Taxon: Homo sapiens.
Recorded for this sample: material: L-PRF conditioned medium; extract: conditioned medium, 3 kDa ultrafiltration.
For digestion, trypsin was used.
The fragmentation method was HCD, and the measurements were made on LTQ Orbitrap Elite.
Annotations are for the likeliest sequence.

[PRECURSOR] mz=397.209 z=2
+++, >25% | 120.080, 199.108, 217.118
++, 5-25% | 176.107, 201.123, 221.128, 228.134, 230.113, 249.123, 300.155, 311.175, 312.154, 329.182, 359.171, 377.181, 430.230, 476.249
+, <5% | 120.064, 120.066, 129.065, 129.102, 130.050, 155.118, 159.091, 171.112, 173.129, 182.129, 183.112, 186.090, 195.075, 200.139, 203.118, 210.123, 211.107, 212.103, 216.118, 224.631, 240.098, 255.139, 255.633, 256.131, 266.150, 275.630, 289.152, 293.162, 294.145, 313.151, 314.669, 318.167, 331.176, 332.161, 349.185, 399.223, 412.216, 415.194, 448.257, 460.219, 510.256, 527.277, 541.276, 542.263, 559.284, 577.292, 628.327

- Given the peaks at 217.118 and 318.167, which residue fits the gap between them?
  The spacing comes out at 101.049. That corresponds to threonine (T), residue mass 101.048.

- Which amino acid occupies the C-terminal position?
  Residue: threonine (T).

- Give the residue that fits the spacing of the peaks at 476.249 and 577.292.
  That is a gap of 101.043, so it matches threonine (T) (residue mass 101.048).

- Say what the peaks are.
  120.066 -> y1 +T | 217.118 -> y2 +P | 318.167 -> y3 +T | 249.123 -> b2 +FT | 377.181 -> b3 +Q | 476.249 -> b4 +V | 577.292 -> b5 +T | 199.108 -> y2-18 | 300.155 -> y3-18 | 399.223 -> y4-18 | 527.277 -> y5-18 | 628.327 -> y6-18 | 359.171 -> b3-18 | 559.284 -> b5-18 | 221.128 -> a2 | 349.185 -> a3 | 448.257 -> a4 | 173.129 -> int(VT-28) | 183.112 -> int(VT-18) | 200.139 -> int(QV-28) | 201.123 -> int(VT) | 212.103 -> int(TQ-18) | 228.134 -> int(QV) | 230.113 -> int(TQ) | 329.182 -> int(TQV) | 430.230 -> int(TQVT) | 120.080 -> immonium F

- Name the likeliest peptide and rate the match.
  FTQVTPT
Confidence: 0.95

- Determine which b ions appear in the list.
  b2, b3, b4 and b5.